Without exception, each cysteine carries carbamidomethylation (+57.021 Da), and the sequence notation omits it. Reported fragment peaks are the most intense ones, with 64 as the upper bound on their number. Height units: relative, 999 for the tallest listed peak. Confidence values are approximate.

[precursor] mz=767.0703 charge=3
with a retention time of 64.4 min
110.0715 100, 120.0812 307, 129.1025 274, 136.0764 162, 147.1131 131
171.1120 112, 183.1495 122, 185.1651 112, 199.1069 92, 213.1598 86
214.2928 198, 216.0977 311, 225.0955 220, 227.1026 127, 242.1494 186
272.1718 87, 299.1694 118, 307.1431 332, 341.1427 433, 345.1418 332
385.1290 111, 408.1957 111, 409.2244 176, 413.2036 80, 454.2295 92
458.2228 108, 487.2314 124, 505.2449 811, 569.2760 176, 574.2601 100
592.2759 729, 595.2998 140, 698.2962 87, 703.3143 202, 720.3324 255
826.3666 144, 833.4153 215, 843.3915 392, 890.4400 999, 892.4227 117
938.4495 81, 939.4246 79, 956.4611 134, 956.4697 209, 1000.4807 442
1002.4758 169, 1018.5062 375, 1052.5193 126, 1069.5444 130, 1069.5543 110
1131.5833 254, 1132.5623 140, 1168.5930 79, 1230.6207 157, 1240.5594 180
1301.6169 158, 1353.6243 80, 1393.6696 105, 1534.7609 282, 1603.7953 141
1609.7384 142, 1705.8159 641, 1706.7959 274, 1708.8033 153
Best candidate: TNELGDGGVLLVLQGLQSPTCK, high, 99%
Mods: only the fixed ones
Elemental formula: C98H167N27O34S
Monoisotopic mass: 2298.1889 Da
Precursor error: +0.1 ppm
Intensity explained: 58%
Cleavages seen: 16 of 21
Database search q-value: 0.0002
Order not fixed by the main ion series: T1-N2, G5-V9
Fragment ions: 129.1025 -> y1-H2O, 147.1131 -> y1, 171.1120 -> internal LG, 185.1651 -> internal VL-CO, 199.1069 -> internal PT, 213.1598 -> internal VL, 216.0977 -> b2, 242.1494 -> internal LQ, 299.1694 -> internal LQG, 307.1431 -> y2, 345.1418 -> b3, 408.1957 -> y3, 458.2228 -> b4, 487.2314 -> y4-H2O, 505.2449 -> y4, 574.2601 -> y5-H2O, 592.2759 -> y5, 703.3143 -> y6-NH3, 720.3324 -> y6, 826.3666 -> b9-NH3, 833.4153 -> y7, 843.3915 -> b9, 890.4400 -> y8, 938.4495 -> b10-H2O, 956.4697 -> b10, 1000.4807 -> y9-H2O, 1018.5062 -> y9, 1052.5193 -> b11-NH3, 1069.5543 -> b11, 1131.5833 -> y10

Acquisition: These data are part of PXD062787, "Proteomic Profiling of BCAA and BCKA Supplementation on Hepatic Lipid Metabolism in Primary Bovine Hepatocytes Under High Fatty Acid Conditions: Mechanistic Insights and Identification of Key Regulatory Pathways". Sample species: Bos taurus. Sample conditions: material: primary hepatocytes; treatment: BCAA supplementation (33% extra valine, leucine, isoleucine); medium: serum-free medium mimicking early postpartum plasma with 1 mM fatty acids; time: 72 h. Peptides were produced with trypsin as the protease. MS used: Q Exactive.